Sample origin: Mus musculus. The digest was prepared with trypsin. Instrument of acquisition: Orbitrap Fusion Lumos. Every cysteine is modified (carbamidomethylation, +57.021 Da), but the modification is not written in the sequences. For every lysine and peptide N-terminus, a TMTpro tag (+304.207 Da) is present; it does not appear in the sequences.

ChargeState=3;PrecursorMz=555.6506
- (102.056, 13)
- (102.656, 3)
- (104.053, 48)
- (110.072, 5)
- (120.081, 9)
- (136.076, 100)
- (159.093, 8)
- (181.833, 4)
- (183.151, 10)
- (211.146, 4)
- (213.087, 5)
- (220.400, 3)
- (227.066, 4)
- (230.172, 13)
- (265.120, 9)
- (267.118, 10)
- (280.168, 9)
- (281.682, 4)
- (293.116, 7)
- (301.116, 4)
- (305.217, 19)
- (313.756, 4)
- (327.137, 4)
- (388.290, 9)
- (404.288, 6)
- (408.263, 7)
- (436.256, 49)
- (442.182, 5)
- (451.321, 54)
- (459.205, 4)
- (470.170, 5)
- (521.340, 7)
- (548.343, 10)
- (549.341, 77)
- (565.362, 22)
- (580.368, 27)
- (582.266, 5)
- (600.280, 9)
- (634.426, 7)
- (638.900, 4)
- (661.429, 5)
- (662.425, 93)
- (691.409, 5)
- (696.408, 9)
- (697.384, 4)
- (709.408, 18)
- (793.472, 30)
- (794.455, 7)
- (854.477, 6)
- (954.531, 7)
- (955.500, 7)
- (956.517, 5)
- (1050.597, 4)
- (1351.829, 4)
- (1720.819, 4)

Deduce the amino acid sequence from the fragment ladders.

The precursor appears at m/z 555.6506 with charge 3+; its neutral mass is 1663.930 Da.

Beginning at water plus a proton (19.018), read the y ions from the C-terminus:
y1 451.321: +432.303 = K(+304.21)
y2 580.368: +129.047 = E
y3 709.408: +129.040 = E
From the end of the y ladder to the whole peptide (MH+): 955.53 = unidentified residues

b ions, from the N-terminus, starting at a proton (1.007):
b1 436.256: +435.249 = M with the terminal +304.21
b2 549.341: +113.085 = L/I
b3 662.425: +113.084 = L/I
b4 793.472: +131.047 = M

Between the cleavages of b 793.472 and y 709.408, by the precursor mass: 163.06 = Y

Calculated mass 1663.917 Da; matched peptide MILMYEEK. Telling L from I takes more than these masses.

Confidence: almost certain
Explained peaks:
  451.321 y1
  580.368 y2
  709.408 y3
  436.256 b1
  549.341 b2
  662.425 b3
  793.472 b4
  281.682 y2-18^2
  408.263 a1
  521.340 a2
  634.426 a3
  265.120 internal YE-28
  293.116 internal YE
  102.056 imm E
  104.053 imm M
  136.076 imm Y
  305.217 tag ion